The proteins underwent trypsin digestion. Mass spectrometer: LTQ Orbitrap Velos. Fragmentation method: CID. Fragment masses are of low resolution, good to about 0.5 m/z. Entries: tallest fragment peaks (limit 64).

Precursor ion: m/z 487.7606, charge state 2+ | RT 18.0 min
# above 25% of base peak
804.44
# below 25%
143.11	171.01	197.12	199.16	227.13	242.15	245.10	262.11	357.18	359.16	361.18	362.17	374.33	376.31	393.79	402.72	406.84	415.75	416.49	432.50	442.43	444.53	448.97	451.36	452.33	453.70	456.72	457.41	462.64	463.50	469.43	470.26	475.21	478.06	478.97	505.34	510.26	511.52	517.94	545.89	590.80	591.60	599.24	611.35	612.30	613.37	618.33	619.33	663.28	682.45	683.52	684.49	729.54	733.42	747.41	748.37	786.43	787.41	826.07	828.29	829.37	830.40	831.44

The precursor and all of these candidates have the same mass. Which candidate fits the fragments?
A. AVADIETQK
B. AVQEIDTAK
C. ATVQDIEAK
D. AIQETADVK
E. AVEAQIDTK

Final answer: A, AVADIETQK. Matched b and y ions per candidate: 13 for A, 5 for B, 2 for C, 6 for D and 6 for E.

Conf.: 0.99
Fragment annotation:
y3: 376.31
y4: 505.34
y5: 618.33
y6: 733.42
y7: 804.44
y7^2: 402.72
b2: 171.01
b3: 242.15
b4: 357.18
b5: 470.26
b6: 599.24
b8: 828.29
b7-18: 682.45
a2: 143.11
precursor-18^2: 478.97
y5+i: 619.33